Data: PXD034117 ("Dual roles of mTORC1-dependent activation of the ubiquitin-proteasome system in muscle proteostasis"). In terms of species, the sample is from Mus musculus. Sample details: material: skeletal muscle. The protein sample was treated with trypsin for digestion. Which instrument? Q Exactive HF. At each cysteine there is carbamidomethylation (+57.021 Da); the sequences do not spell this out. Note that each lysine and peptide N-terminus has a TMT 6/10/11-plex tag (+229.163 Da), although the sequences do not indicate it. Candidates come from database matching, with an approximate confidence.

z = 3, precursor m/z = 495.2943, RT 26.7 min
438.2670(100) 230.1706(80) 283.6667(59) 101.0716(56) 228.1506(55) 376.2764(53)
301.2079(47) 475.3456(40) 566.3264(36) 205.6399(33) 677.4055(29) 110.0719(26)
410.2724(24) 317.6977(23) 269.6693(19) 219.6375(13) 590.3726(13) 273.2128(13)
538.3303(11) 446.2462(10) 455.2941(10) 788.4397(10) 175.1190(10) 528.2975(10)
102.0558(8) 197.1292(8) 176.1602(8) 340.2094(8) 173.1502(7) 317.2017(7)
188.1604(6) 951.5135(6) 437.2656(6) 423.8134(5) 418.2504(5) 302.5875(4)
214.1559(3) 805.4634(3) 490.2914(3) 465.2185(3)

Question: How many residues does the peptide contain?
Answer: The peptide is 9 residues long.

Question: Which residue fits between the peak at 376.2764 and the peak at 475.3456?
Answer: The two peaks differ by 99.0692; this matches valine (V), residue mass 99.0684.

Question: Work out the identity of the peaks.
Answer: 101.0716 is imm Q, 110.0719 is imm H, 219.6375 is b2++, 230.1706 is whole tag, 273.2128 is a1+, 283.6667 is b3++, 301.2079 is b1+, 340.2094 is b4++, 376.2764 is y1+, 410.2724 is a2+, 438.2670 is b2+, 475.3456 is y2+, 538.3303 is a3+, 566.3264 is b3+, 590.3726 is y3+, 677.4055 is y4+, 788.4397 is y5-NH3+, 805.4634 is y5+

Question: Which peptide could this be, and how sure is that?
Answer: {"AHQLQSDVK": "very high"}

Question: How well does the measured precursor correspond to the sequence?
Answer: Theoretical m/z 495.2926; mass error +3.4 ppm.